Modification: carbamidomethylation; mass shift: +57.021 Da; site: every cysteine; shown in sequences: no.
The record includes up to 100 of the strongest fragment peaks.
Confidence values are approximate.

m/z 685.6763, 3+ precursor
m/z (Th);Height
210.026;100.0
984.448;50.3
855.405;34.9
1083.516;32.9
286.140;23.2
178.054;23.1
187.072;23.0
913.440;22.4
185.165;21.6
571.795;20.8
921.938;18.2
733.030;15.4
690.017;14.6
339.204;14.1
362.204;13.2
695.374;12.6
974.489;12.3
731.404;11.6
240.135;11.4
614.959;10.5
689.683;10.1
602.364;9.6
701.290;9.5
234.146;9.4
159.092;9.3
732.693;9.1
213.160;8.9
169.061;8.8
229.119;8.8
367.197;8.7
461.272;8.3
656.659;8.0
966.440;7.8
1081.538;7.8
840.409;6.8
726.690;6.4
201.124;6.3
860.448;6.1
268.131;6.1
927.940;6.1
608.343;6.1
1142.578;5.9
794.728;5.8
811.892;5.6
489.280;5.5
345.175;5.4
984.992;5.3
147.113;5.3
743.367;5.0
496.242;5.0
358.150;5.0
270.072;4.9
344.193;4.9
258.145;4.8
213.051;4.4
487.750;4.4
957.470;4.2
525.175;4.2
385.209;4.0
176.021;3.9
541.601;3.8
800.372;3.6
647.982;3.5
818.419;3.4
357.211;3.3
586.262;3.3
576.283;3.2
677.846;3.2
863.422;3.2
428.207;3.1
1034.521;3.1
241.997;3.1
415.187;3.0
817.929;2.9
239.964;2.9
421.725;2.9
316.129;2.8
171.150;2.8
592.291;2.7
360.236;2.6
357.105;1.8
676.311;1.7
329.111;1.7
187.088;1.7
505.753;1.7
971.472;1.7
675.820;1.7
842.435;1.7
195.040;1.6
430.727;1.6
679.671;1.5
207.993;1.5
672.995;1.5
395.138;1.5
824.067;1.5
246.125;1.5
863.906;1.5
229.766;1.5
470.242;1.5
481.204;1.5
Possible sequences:
1. IVYGHLDDPANQ(+0.98)EIERGK (prob. 99%)
Chemical formula: C89H139N25O31; Monoisotopic mass: 2054.0069 Da; Matched intensity: 26%; Bond coverage: 14 of 17; Observed mass: 2054.007 Da; Residues whose order the peaks leave open: L6-D8, R16-G17
Matched peaks: 147.113 = y1+, 185.165 = a2+, 213.160 = b2+, 358.150 = internal YGH, 360.236 = y3+, 421.725 = y7-H2O++, 430.727 = y7++, 481.204 = internal HLDD, 487.750 = y8++, 489.280 = y4+, 505.753 = b9++, 571.795 = y10++, 602.364 = y5+, 614.959 = y16+++, 647.982 = y17+++, 679.671 = parent-H2O+++, 731.404 = y6+, 743.367 = y13++, 811.892 = y14++, 840.409 = y15++, 842.435 = y7-H2O+, 860.448 = y7+, 913.440 = b8+, 921.938 = y16++, 957.470 = y8-NH3+, 971.472 = y17++, 974.489 = y8+, 1081.538 = b10+, 1142.578 = y10+

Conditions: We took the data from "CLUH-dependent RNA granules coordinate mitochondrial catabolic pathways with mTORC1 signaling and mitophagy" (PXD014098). Species sampled: Mus musculus. Conditions of this sample: material: primary hepatocytes; genotype: liver-specific Cluh knockout. Proteins were cut into peptides with trypsin. For these measurements the instrument was Q Exactive and fragmentation was done by HCD.